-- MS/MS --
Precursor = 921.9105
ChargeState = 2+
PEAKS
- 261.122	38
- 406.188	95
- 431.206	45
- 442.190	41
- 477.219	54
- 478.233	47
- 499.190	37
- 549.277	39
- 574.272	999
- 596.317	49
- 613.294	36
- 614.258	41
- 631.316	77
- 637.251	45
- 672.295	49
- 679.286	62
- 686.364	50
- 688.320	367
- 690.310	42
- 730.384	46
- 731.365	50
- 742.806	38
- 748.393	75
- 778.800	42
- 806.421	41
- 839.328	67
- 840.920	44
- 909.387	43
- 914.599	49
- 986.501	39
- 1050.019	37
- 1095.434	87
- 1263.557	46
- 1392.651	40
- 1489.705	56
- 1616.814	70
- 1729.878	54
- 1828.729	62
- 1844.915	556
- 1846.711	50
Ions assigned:
int(PY) 261.122
y3 406.188
y4 477.219
y5 574.272
b6-H2O 631.316
y6 688.320
b7-H2O 730.384
b7 748.393
y7 839.328
b10-H2O 986.501
y10 1095.434
Suggested sequence: SPYTVTVGQAC(+47.98)NPAAC(+57.02)R [40%]

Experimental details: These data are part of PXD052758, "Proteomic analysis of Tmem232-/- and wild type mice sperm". The sample under study is from Mus musculus. Experimental condition: material: sperm from caudal epididymis; time: 8 weeks old; multiplexed genotypes: Tmem232 knockout and wild type. Digested with trypsin. Tandem mass spectra were obtained on timsTOF Pro. Peaks come from MaxQuant's processed lists, in which most multiply charged fragments are given as 1+.